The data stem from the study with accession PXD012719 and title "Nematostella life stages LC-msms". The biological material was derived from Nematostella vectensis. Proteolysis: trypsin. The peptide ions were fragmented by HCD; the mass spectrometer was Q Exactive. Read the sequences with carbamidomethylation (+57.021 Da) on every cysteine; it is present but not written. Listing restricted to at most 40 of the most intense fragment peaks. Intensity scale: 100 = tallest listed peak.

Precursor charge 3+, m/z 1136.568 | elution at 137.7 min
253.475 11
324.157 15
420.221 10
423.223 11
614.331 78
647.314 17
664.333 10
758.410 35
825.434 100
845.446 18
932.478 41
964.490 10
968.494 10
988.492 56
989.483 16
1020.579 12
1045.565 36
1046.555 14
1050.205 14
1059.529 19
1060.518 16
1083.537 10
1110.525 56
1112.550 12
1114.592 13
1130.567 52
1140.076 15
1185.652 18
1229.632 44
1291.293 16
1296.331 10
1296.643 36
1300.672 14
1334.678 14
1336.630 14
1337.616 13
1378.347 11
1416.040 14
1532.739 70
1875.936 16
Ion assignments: y3 420.221, y5 614.331, y7 825.434, y8 988.492, y9 1059.529, y10 1130.567, y11 1229.632, y12 1300.672, y17 1875.936, b10 1110.525, b12 1336.630, b14 1532.739, PEP internal 324.157, PEPV internal 423.223
First choice: ASEDRGYAFLPEPVPMSFLAVAAYPNPPCIK (prob. 90%)
Mods: only the fixed ones; Formula: C157H235N37O44S2; Calculated mass: 3406.6730 Da; Explained intensity: 56%; Bonds covered: 11 of 30; Precursor neutral mass: 3406.682 Da; Order not shown by the fragments: A1-L10, P11-E12, P13-V14, P15-L19, P25-N26, C29-K31